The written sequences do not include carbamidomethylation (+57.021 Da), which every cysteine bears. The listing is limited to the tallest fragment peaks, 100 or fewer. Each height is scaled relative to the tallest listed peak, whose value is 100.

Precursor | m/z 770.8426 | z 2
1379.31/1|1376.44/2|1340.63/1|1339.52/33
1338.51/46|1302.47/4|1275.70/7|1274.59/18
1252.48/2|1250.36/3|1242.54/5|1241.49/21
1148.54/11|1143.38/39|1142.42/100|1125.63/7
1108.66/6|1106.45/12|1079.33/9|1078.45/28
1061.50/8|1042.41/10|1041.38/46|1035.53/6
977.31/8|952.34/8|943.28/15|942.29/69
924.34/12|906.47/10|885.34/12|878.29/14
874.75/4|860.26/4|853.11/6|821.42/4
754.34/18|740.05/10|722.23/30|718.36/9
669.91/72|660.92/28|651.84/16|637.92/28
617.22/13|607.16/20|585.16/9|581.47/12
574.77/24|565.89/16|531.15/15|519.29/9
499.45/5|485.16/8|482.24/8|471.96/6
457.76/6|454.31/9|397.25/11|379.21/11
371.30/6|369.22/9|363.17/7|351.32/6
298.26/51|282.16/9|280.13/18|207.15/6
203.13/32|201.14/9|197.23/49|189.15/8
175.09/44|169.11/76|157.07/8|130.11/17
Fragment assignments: y5 at 585.16; y6 +H at 722.23; y7 +Y at 885.34; y8 +G at 942.29; y9 +V at 1041.38; y10 +T at 1142.42; y11 +V at 1241.49; y12 +P at 1338.51; y12²⁺ at 669.91; b2 +TT at 203.13; y8-H2O at 924.34; y12-H2O²⁺ at 660.92; b3-H2O at 282.16; b5-H2O at 482.24; a2 at 175.09; a4 at 371.30; y8 iso1 at 943.28; y9 iso1 at 1042.41; y10 iso1 at 1143.38; y11 iso1 at 1242.54; y12 iso1 at 1339.52
Putative peptide: TTPVTVGYHCM[Oxidation]STA - very strong
Formula: C64H101N17O23S2; Calculated mass: 1539.6698 Da; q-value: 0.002; Protein: Vitellogenin 2 (vtg2, Q1MTC4); Protein positions: 1585-1598; Taxon: Danio rerio; Neutral mass: 1539.671 Da; Residues the ladder does not order: C10-A14

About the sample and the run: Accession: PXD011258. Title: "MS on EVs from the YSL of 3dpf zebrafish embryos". Sample species: Danio rerio. Conditions of this sample: material: extracellular vesicles. Protein cleavage by trypsin. Measured on LTQ Orbitrap (HCD). Low-resolution MS/MS; allow 0.5 m/z on fragment masses.